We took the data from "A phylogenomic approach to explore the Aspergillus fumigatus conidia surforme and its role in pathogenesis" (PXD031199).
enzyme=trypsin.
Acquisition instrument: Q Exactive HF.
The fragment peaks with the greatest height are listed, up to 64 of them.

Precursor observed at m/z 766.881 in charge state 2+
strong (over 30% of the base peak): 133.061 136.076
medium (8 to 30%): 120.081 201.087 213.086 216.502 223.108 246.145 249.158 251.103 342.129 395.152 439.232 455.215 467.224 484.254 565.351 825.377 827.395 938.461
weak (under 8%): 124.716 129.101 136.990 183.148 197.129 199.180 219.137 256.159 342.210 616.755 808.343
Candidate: AGLGANPDEIVSYIN
Confidence in the match: 90%
Mods: none; Elemental formula: C67H105N17O24; Calculated monoisotopic mass: 1531.7518 Da; Termini: one end was not made by the enzyme
Peaks accounted for:
133.061,y1
136.076,immonium Y
213.086,int PD
223.108,int SY-CO
246.145,y2
251.103,int SY
342.129,int PDE
455.215,int PDEI
467.224,b6-NH3
484.254,b6
808.343,b9-NH3
825.377,b9
938.461,b10